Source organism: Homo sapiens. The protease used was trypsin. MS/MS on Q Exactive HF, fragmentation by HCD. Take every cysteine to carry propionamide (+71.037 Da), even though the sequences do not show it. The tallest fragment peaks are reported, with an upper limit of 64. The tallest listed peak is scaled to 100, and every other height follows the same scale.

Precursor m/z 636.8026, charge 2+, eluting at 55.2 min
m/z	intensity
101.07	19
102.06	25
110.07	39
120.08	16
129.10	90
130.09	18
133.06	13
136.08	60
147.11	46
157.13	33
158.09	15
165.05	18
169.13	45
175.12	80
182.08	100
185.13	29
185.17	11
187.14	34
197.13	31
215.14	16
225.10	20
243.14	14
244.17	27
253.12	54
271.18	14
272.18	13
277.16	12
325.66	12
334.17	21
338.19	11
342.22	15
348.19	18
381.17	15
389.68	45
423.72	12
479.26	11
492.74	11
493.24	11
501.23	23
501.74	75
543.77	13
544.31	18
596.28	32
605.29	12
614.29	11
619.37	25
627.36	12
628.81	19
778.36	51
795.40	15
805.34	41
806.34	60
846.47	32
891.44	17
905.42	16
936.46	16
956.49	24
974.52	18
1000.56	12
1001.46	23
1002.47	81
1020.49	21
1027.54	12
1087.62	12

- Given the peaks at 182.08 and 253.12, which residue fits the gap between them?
  A difference of 71.04 is observed; it matches alanine (A), residue mass 71.04.

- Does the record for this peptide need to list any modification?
  Yes. Present: oxidation on M3 and oxidation on M4.

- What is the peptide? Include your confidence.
  KLM[Oxidation]M[Oxidation]NQLEAY
Assignment confidence: 99%

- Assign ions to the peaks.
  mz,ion
182.08,y(1) +Y
253.12,y(2) +A
325.66,b(5)^2
778.36,b(6) +Q
389.68,b(6)^2
891.44,b(7) +L
1020.49,b(8) +E
605.29,y(5)-18
381.17,b(6)-17^2
956.49,b(8)-64
1002.47,b(8)-18
501.74,b(8)-18^2
101.07,Imm-Q
102.06,Imm-E
136.08,Imm-Y